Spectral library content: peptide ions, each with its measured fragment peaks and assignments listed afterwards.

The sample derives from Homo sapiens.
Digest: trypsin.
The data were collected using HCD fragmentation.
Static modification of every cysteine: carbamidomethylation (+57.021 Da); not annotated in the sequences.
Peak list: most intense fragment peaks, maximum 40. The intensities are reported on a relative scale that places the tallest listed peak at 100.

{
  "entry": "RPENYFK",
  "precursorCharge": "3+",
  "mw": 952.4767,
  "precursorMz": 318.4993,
  "m_z": [112.088,119.051,120.082,129.103,130.087,130.096,136.077,147.114,157.051,194.130,195.114,196.967,209.056,213.994,226.168,233.093,236.152,237.136,254.162,259.243,261.089,271.999,283.146,294.183,300.278,301.062,301.134,344.126,355.208,365.196,383.207,400.232,457.249,469.253,480.221,491.198,497.250,554.266,571.292,665.297],
  "intensity": [10,2,21,20,32,2,45,33,2,7,31,4,2,2,4,9,2,3,100,7,3,12,8,35,2,2,3,23,3,8,20,3,9,4,2,9,17,12,3,4],
  "label": ["imm. R-NH3","","imm. F","y1-H2O","y1-NH3","","imm. Y","y1","","","","","","","a2","","b2-H2O","b2-NH3","b2","","","","","y2","","","","","a3","b3-H2O","b3","","y3","a4","b4-NH3","","b4","y4-NH3","y4",""]
}
How sure: secure, 99%

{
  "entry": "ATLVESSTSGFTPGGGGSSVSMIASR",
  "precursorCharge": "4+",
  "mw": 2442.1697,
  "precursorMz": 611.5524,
  "m_z": [120.081,136.076,155.082,173.093,173.129,175.121,199.181,219.081,239.095,262.152,268.167,284.011,286.177,313.026,326.148,333.189,355.071,356.072,357.069,385.245,446.273,454.976,464.192,479.978,482.200,500.211,577.317,631.814,664.348,668.298,678.307,763.423,816.899,850.455,865.456,994.521,1019.507,1108.560,1165.573,1166.559],
  "intensity": [30,10,12,10,25,11,21,10,11,11,32,11,12,16,10,55,37,47,16,13,67,17,12,12,16,10,34,55,100,13,10,13,19,10,11,13,13,12,18,10],
  "label": ["imm. F","","b2-H2O","b2","","y1","","int(SM)","","y2","b3-H2O","","b3","","int(PGGGG)","y3","","","","b4","y4","","","","","","y5","y14(2+)","y6","","","y7","","y8","","","","y12","y13",""]
}
How sure: secure, 99%